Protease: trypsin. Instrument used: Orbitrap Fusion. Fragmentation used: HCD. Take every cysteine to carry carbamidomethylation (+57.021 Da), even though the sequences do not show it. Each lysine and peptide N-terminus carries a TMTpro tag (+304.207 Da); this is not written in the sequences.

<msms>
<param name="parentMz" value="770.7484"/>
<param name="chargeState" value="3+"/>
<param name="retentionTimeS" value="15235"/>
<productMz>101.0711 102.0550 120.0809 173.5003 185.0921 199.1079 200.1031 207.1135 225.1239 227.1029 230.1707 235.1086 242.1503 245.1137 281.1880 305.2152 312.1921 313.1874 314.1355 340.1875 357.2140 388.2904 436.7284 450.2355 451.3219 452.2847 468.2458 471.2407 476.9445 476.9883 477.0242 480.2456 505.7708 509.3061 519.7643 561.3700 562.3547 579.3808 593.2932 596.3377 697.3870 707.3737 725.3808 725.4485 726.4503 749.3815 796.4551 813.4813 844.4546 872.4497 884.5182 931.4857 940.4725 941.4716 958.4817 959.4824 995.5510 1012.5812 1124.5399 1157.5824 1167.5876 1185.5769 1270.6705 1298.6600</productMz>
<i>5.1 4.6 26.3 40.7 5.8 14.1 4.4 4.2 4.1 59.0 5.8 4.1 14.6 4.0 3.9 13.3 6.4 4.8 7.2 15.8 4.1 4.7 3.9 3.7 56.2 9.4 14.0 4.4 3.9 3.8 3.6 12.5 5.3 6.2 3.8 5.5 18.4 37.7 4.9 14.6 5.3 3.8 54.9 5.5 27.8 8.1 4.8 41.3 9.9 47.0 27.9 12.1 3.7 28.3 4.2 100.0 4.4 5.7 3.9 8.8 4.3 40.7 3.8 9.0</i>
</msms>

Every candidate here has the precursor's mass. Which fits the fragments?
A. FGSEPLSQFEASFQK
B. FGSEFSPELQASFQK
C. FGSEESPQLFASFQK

Pick B, FGSEFSPELQASFQK. For the b and y ions, the match counts are 9 for A, 14 for B and 10 for C.

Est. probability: 99%
Fragment annotation:
y1 451.3219
y2 579.3808
y3 726.4503
y4 813.4813
y5 884.5182
y6 1012.5812
b1 452.2847
b2 509.3061
b3 596.3377
b4 725.3808
b5 872.4497
b6 959.4824
b8 1185.5769
b9 1298.6600
y2-18 561.3700
y2-17 562.3547
y4-17 796.4551
y6-17 995.5510
b4-18 707.3737
b6-18 941.4716
a4 697.3870
a5 844.4546
a6 931.4857
a8 1157.5824
a9 1270.6705
int SP 185.0921
int PE-28 199.1079
int QA 200.1031
int FS-28 207.1135
int PE 227.1029
int FS 235.1086
int LQ 242.1503
int LQA 313.1874
int SPE 314.1355
int PEL 340.1875
int PELQ 468.2458
Q immonium 101.0711
E immonium 102.0550
F immonium 120.0809
intact tag 305.2152